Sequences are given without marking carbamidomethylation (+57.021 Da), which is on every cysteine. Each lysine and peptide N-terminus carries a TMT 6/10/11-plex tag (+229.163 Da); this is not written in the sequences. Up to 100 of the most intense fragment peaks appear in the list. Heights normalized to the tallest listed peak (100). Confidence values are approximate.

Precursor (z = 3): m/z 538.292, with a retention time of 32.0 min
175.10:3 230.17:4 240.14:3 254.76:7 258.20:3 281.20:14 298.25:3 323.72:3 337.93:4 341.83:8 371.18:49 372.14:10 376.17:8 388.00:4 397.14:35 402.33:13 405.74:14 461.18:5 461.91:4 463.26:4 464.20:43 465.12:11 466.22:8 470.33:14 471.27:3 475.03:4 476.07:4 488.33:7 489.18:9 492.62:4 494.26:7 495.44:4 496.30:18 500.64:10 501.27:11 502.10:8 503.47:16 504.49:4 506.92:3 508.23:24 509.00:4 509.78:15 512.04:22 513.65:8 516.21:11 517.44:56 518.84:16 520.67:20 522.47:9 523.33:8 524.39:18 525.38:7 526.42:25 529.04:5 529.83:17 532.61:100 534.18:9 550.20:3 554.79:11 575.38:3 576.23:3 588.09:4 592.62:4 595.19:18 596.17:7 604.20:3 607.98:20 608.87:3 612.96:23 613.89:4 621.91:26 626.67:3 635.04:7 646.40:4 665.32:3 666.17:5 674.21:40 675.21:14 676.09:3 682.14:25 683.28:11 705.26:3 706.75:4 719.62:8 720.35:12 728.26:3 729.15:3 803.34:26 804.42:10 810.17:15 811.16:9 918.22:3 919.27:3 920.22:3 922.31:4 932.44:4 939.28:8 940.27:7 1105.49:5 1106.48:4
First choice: SFPIEQSSHPVR - near certain, 99%
Mods: only the fixed ones | Explained intensity: 42% | Bonds covered: 9 of 11 | Source protein: WD repeat-containing protein 13 (Wdr13, Q91V09) | Location: 398-409 | Organism: Mus musculus | Neutral mass: 1611.854 Da
Labelled peaks: 175.10 (y1) | 371.18 (y3) | 508.23 (y4) | 595.19 (y5) | 682.14 (y6) | 341.83 (y6^2) | 810.17 (y7) | 405.74 (y7^2) | 939.28 (y8) | 470.33 (y8^2) | 575.38 (y10^2) | 464.20 (b2) | 281.20 (b3^2) | 674.21 (b4) | 803.34 (b5) | 509.78 (b7^2) | 1105.49 (b8) | 621.91 (b9^2) | 720.35 (b11^2) | 500.64 (b7-18^2) | 397.14 (y7-18^2 or y7-17^2) | 372.14 (y3 M+1) | 465.12 (b2 M+1) | 596.17 (y5 M+1) | 675.21 (b4 M+1) | 683.28 (y6 M+1) | 804.42 (b5 M+1) | 811.16 (y7 M+1) | 1106.48 (b8 M+1)

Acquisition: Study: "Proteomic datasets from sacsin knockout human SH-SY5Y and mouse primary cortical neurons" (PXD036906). Biological source: Mus musculus. Proteins were digested with trypsin. The spectra were recorded with CID fragmentation. MS2 resolution: low (0.5 m/z tolerance).